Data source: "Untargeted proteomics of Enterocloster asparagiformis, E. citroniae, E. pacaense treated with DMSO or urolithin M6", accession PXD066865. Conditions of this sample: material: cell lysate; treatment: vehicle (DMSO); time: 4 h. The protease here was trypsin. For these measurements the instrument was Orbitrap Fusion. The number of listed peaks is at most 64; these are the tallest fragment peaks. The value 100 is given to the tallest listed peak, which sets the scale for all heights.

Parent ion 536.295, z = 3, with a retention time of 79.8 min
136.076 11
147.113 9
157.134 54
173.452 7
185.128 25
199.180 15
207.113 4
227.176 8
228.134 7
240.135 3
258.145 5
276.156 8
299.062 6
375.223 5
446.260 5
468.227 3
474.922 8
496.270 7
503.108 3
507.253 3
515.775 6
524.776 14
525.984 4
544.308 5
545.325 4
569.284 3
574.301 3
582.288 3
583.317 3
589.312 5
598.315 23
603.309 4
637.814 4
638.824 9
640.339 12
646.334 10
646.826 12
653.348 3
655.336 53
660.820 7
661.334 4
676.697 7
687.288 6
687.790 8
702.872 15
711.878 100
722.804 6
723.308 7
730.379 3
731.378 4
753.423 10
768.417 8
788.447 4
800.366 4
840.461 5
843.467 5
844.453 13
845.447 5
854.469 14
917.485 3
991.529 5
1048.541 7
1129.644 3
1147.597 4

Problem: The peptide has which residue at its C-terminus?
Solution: Lysine [K].

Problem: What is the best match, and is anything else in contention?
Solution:
* ALLNFGHTLGHAVEK	99%

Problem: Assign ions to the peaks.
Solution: 147.113 [y1], 157.134 [a2], 185.128 [b2], 199.180 [internal LL-28], 227.176 [internal LL], 228.134 [internal LN], 258.145 [y2-18], 276.156 [y2], 375.223 [y3], 446.260 [y4], 474.922 [y13^3+], 496.270 [y9^2+], 515.775 [y10-18^2+], 524.776 [y10^2+], 583.317 [y5], 589.312 [y11-18^2+], 598.315 [y11^2+], 640.339 [y6], 646.334 [y12-18^2+], 646.826 [y12-17^2+], 655.336 [y12^2+], 702.872 [y13-18^2+], 711.878 [y13^2+], 753.423 [y7], 768.417 [y14^2+], 854.469 [y8], 991.529 [y9], 1048.541 [y10]